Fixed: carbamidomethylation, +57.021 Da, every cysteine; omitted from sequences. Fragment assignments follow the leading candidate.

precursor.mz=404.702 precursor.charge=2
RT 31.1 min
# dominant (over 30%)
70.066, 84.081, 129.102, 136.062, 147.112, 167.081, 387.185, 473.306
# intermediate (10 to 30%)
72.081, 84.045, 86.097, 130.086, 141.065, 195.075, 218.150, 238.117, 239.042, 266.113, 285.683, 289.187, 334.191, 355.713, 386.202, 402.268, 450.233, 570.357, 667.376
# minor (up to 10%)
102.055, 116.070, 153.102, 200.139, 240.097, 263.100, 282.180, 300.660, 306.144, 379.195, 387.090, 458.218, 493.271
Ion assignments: y1 +K at 147.112, y2 +A at 218.150, y3 +A at 289.187, y4 +L at 402.268, y5 +A at 473.306, y6 +P at 570.357, y6²⁺ at 285.683, b2 +AS(ph) at 239.042, y1-H2O at 129.102, y1-NH3 at 130.086, y2-H2O at 200.139, b2-H3PO4 at 141.065, b3-H3PO4 at 238.117, b6-H3PO4 at 493.271, prec-H3PO4²⁺ at 355.713, int(PAL) at 282.180, Imm-P at 70.066, Imm-K-NH3 at 84.081, Imm-L/I at 86.097
Call: AS(ph)PALAAK
How sure: very strong
Modifications: phosphorylation on S2
Calculated mass: 807.3892 Da
Cleavages seen: 6 of 7
Order not fixed by the main ion series: A1-S2

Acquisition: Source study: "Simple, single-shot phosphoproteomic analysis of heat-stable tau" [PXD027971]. The study covers Macaca mulatta and Rattus norvegicus. Sample details: material: dorsolateral prefrontal cortex; time: 15.5 years of age; age group: young; extract: heat-stable fraction, TiO2 phosphopeptide enrichment. The proteins underwent trypsin digestion. The peptides were measured on Q Exactive.